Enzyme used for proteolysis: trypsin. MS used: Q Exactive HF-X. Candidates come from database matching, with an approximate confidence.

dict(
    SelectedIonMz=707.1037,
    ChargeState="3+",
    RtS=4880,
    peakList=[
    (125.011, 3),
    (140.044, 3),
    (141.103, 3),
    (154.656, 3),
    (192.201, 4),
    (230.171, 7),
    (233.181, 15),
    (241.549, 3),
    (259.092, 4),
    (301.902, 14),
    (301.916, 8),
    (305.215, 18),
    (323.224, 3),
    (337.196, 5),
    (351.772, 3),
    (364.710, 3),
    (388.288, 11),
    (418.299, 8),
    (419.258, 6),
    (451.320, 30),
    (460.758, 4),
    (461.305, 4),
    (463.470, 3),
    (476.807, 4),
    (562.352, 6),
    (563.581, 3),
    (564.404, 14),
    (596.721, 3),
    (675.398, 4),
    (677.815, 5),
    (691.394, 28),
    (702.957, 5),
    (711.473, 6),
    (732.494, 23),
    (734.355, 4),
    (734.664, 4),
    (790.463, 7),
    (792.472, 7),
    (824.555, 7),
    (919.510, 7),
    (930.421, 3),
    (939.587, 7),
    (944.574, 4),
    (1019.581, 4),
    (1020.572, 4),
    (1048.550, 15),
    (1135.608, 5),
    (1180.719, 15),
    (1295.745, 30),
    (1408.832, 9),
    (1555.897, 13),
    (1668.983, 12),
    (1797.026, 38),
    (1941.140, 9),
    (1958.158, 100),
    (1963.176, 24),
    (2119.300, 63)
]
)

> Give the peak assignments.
{"2119.300": "prec", "1295.745": "b6", "451.320": "y1", "305.215": "tag ion", "1180.719": "b5", "564.404": "y2", "1555.897": "b8", "1668.983": "b9", "1408.832": "b7", "939.587": "y5", "824.555": "y4", "711.473": "y3", "419.258": "b1", "476.807": "b3(2+)"}

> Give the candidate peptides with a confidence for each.
[TMTpro]-NTK[TMTpro]LDDLFLK[TMTpro] 99%

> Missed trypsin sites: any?
1 missed: after K3.

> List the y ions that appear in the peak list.
y1, y2, y3, y4 and y5.

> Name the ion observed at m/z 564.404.
The peak at m/z 564.404 is assigned to y2, which represents the last 2 residues (LK), charge 1+.